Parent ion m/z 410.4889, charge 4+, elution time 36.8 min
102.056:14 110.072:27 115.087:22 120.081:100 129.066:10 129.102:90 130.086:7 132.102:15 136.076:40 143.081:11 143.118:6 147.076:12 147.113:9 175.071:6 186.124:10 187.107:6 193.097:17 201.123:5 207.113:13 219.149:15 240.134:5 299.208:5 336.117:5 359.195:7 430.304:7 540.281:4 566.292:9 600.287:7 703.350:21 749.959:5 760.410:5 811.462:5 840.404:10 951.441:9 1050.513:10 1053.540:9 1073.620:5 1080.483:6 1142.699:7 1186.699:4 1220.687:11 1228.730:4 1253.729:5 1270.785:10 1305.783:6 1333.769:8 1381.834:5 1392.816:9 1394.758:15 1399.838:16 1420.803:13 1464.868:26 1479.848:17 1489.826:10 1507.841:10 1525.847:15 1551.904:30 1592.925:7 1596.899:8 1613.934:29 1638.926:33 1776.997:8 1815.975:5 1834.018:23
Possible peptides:
- SSFKRAAEGFKGKIL (90%)
Mods: none
Molecular formula: C75H123N21O20
Precursor mass error: +0.7 ppm
Share of listed intensity explained: 33%
Bonds covered: 5 of 14
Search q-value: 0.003
Taxon: Mus musculus
Order not shown by the fragments: F3-K11, G12-K13
Ion assignments:
imm F	120.081
parent	1638.926
y14	1551.904
y13	1464.868
a14	1479.848
b13	1394.758
y1	132.102
imm E	102.056
a2	147.076
b14-18	1489.826
b14	1507.841
y4	430.304
b2	175.071
int. GKI	299.208

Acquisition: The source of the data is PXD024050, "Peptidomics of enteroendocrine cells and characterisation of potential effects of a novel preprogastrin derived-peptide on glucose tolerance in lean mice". The sample is from Mus musculus. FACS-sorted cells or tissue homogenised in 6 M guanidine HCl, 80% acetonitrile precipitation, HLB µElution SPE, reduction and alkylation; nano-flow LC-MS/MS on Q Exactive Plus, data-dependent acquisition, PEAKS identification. Proteolytic digestion was not part of the sample preparation.